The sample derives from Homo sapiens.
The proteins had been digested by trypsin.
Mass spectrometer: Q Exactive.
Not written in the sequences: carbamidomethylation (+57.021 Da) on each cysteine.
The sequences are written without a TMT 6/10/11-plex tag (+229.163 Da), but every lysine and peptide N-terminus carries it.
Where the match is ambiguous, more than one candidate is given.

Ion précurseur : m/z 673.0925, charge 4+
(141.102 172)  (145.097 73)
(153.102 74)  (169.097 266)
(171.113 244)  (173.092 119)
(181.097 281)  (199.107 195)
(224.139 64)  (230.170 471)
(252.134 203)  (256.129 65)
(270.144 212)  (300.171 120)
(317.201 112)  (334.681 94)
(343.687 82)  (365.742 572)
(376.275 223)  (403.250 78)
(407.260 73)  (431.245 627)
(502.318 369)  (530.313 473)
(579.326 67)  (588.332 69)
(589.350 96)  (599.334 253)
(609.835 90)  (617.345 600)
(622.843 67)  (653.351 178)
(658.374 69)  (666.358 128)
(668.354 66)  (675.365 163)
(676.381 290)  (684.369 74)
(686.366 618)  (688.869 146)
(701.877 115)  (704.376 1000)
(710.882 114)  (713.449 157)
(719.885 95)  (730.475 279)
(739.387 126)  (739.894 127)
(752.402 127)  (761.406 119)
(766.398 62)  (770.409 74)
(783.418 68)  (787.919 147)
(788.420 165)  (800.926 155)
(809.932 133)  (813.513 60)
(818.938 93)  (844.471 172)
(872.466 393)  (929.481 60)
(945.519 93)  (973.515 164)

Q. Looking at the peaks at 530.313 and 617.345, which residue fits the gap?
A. Measured gap 87.032 versus residue mass 87.032: a match to serine (S).

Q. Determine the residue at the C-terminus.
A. K, that is, lysine.

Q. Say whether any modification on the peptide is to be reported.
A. Yes. Modification(s): phosphorylation on T18.

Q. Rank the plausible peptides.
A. SNVSSPATPTASSSSSTT[Phospho]PTRK [95%]

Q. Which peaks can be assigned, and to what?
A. {"internal-PA-CO": 141.102, "internal-AT-CO": 145.097, "internal-PA": 169.097, "internal-TP-CO": 171.113, "internal-AT": 173.092, "internal-TP-H2O": 181.097, "internal-TP": 199.107, "intact tag": 230.170, "internal-PAT-H2O": 252.134, "internal-SPA": 256.129, "internal-PAT": 270.144, "b1": 317.201, "y4 2+": 365.742, "y1": 376.275, "a2": 403.250, "y5-H3PO4 2+": 407.260, "b2": 431.245, "a3": 502.318, "b3": 530.313, "y9-H3PO4 2+": 588.332, "a4": 589.350, "b4-H2O": 599.334, "b4": 617.345, "y11-H3PO4 2+": 675.365, "a5": 676.381, "b5-H2O": 686.366, "b5": 704.376, "y12-H3PO4 2+": 710.882, "y4-NH3": 713.449, "y4": 730.475, "y13-H3PO4 2+": 761.406, "b6-H2O": 783.418, "y14-H3PO4 2+": 809.932, "y5-H3PO4": 813.513, "a7": 844.471, "b7": 872.466, "a8": 945.519, "b8": 973.515}

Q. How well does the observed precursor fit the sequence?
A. Using the theoretical m/z of 673.0916, one obtains an error of +1.3 ppm.